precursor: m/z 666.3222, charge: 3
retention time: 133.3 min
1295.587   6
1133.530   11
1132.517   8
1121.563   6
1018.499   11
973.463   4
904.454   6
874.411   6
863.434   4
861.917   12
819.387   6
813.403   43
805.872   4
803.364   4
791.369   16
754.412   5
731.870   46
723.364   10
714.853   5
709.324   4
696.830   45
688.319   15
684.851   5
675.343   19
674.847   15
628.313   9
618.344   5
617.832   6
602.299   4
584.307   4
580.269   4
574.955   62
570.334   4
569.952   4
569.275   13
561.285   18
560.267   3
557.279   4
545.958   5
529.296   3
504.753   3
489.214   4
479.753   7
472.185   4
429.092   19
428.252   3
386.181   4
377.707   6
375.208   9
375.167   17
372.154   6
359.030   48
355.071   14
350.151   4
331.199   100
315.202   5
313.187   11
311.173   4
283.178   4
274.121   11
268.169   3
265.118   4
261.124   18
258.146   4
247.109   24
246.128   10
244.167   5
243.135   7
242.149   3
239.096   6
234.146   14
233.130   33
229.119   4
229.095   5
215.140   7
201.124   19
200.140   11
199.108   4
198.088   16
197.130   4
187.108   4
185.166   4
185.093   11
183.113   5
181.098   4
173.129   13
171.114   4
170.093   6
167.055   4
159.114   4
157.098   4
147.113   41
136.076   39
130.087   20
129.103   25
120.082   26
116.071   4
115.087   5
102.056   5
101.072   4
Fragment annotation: 147.113 -> y1 +K, 234.146 -> y2 +S, 331.199 -> y3 +P, 560.267 -> y6 +GGD, 479.753 -> y9²⁺ +LER, 1121.563 -> y10 +Y, 561.285 -> y10²⁺, 617.832 -> y11²⁺ +L, 674.847 -> y12²⁺ +N, 731.870 -> y13²⁺ +N, 813.403 -> y14²⁺ +Y, 574.955 -> y15³⁺ +P, 372.154 -> b3 +[Gln->pyro-Glu]-QYP, 129.103 -> y1-H2O, 130.087 -> y1-NH3, 313.187 -> y3-H2O, 157.098 -> y3-H2O²⁺, 723.364 -> y13-NH3²⁺, 247.109 -> a2, 375.167 -> internal PYN, 386.181 -> internal RGGD, 489.214 -> internal PYNN, 602.299 -> internal PYNNL, 101.072 -> Imm-Q, 102.056 -> Imm-E, 136.076 -> Imm-Y, 675.343 -> y12²⁺ M+1
Best hit: [Gln->pyro-Glu]-QYPYNNLYLERGGDPSK
Confidence in the match: 99%
Theoretical neutral mass: 1995.9327 Da
Error: +6.1 ppm
Explained intensity: 47%
Backbone bonds with an ion: 11 of 16
Taxon: Homo sapiens
Residues whose order the peaks leave open: Q1-Y2, L9-R11, G12-D14

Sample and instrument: Species: Homo sapiens. Experimental condition: material: colorectal tissue, microdissected cells (FFPE); clinical group: adenoma. Proteolytic enzyme: trypsin. Ions fragmented via HCD.